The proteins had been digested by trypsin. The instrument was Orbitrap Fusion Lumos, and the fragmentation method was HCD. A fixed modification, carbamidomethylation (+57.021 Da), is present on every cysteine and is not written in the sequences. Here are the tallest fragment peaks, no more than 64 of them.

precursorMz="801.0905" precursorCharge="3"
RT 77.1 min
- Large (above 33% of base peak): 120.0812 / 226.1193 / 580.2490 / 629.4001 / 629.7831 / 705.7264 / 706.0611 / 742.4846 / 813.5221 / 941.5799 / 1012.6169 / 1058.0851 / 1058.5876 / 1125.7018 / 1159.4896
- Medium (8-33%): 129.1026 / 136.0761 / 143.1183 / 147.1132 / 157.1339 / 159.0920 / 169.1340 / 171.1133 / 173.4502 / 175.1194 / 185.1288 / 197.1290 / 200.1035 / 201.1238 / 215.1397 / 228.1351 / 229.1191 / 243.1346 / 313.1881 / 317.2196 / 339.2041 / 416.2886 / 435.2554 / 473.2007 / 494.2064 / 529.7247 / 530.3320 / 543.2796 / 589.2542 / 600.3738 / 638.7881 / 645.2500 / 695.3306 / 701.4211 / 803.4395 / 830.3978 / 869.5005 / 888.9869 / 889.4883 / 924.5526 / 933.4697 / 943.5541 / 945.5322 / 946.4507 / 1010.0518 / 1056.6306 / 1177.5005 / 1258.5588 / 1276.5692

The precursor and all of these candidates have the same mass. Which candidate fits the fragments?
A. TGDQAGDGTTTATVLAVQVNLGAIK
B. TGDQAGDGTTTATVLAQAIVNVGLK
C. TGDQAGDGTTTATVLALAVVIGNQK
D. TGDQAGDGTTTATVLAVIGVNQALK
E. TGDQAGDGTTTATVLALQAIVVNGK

B
Compare the matched b and y ions: 8 for A, 14 for B, 8 for C, 8 for D and 9 for E.

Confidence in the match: almost certain
Peak labels: y1-H2O (129.1026), y1 (147.1132), int LAQ (313.1881), y3 (317.2196), y4 (416.2886), b5 (473.2007), y5 (530.3320), y6 (629.4001), b7 (645.2500), y7 (742.4846), y8 (813.5221), y9-NH3 (924.5526), y9 (941.5799), y10 (1012.6169), y11 (1125.7018), b13-H2O (1159.4896), b13 (1177.5005), b14-H2O (1258.5588), b14 (1276.5692)
Probable co-eluting peptide: LGIPQITYVDEILELTPEKVK (3+), giving b2 (171.1133), y5 (600.3738), y6 (701.4211), y8 (943.5541), y9 (1056.6306)